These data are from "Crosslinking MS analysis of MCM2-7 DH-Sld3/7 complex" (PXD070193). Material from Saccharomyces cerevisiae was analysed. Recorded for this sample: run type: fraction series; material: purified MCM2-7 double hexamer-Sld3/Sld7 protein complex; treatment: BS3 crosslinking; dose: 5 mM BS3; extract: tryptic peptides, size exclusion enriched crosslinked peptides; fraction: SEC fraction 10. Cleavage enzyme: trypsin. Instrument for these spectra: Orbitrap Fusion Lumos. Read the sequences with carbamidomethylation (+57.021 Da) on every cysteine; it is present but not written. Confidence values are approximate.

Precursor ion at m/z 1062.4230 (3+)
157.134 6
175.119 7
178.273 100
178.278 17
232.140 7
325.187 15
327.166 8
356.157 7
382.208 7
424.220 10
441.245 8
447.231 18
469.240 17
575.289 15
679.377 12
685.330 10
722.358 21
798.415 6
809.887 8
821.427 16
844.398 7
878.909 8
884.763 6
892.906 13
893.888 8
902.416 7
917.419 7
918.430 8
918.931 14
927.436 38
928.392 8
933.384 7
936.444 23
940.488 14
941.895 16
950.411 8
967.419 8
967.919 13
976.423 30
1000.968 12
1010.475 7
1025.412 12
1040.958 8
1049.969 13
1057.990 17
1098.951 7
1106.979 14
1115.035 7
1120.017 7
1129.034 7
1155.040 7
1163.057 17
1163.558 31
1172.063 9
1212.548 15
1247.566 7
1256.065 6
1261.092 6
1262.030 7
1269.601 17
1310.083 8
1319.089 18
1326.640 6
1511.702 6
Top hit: AAIGSS[Phospho]PLNFPS[Phospho]S[Phospho]SQRQNS[Phospho]DVFQSQGR
Conf.: tentative
Close rivals: AAIGSS[Phospho]PLNFPS[Phospho]S[Phospho]S[Phospho]QRQNSDVFQSQGR (speculative); AAIGS[Phospho]SPLNFPS[Phospho]S[Phospho]SQRQNS[Phospho]DVFQSQGR (speculative); AAIGSS[Phospho]PLNFPSS[Phospho]S[Phospho]QRQNS[Phospho]DVFQSQGR (speculative)
Measured neutral mass: 3184.247 Da
Fragment ions under the best match:
157.134 6 ?
175.119 7 y1
178.273 100 ?
178.278 17 ?
232.140 7 y2
325.187 15 PLN internal
327.166 8 ?
356.157 7 ?
382.208 7 b5-H2O
424.220 10 ?
441.245 8 ?
447.231 18 y4
469.240 17 b6-H3PO4
575.289 15 y5
679.377 12 b8-H3PO4
685.330 10 ?
722.358 21 y6
798.415 6 ?
809.887 8 y14-H3PO4++
821.427 16 y7
844.398 7 ?
878.909 8 ?
884.763 6 ?
892.906 13 ?
893.888 8 ?
902.416 7 ?
917.419 7 ?
918.430 8 ?
918.931 14 ?
927.436 38 ?
928.392 8 ?
933.384 7 ?
936.444 23 y8
940.488 14 b10-H3PO4
941.895 16 ?
950.411 8 ?
967.419 8 ?
967.919 13 ?
976.423 30 ?
1000.968 12 ?
1010.475 7 ?
1025.412 12 y17-H3PO4++
1040.958 8 ?
1049.969 13 ?
1057.990 17 ?
1098.951 7 y18-H3PO4++
1106.979 14 ?
1115.035 7 ?
1120.017 7 ?
1129.034 7 ?
1155.040 7 ?
1163.057 17 ?
1163.558 31 ?
1172.063 9 ?
1212.548 15 ?
1247.566 7 y11-H3PO4
1256.065 6 ?
1261.092 6 ?
1262.030 7 ?
1269.601 17 ?
1310.083 8 ?
1319.089 18 ?
1326.640 6 ?
1511.702 6 ?